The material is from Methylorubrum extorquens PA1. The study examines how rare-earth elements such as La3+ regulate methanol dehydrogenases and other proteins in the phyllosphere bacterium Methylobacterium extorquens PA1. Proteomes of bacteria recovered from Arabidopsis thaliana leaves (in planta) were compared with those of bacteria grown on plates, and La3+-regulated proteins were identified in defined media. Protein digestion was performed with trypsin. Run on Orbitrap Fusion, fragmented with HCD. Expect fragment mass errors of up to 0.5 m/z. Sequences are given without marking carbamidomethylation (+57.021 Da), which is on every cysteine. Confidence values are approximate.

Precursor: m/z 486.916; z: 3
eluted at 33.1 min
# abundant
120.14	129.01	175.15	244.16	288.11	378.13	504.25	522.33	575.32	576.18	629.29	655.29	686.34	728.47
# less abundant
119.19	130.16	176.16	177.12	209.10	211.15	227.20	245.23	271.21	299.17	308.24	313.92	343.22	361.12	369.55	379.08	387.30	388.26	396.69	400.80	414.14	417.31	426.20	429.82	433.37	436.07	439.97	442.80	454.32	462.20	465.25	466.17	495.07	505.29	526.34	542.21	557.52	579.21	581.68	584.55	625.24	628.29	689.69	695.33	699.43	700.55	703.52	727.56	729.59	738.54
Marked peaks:
  175.15 y_1 +R
  288.11 y_2 +I
  417.31 y_3 +E
  504.25 y_4 +S
  575.32 y_5 +A
  308.24 b_3 +LGH
  526.34 b_5 +AF
  655.29 b_6 +E
  442.80 b_8 2+ +TQ
  120.14 immonium F
  505.29 y_4 iso1
Interpretation: LGHAFETQASEIR - 99%
Calculated mass: 1457.7263 Da
Explained intensity: 31%
Observed mass: 1457.726 Da